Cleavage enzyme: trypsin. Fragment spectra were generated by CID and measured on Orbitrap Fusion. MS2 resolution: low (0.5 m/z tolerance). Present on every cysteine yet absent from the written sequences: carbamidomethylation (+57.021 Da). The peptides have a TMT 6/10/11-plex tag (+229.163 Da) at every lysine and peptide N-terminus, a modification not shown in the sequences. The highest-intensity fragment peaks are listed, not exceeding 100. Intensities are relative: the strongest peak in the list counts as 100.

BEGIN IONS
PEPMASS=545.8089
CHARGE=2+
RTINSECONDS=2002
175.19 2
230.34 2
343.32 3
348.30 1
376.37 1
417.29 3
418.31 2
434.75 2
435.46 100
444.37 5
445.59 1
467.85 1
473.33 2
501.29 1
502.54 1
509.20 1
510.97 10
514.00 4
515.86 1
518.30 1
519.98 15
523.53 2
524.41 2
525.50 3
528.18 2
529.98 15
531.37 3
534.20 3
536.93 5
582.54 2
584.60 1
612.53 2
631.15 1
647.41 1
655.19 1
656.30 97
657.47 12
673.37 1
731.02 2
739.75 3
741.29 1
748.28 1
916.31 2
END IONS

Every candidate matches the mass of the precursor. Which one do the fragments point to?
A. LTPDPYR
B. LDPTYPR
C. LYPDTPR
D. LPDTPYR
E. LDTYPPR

Choice A (LTPDPYR).

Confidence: 95%
Fragment assignments: 435.46: y3+, 656.30: b4+, 657.47: b4+ isotope, 536.93: p-H2O++, 444.37: b2+, 417.29: y3-H2O+, 343.32: b1+, 523.53: b3-H2O+, 175.19: y1+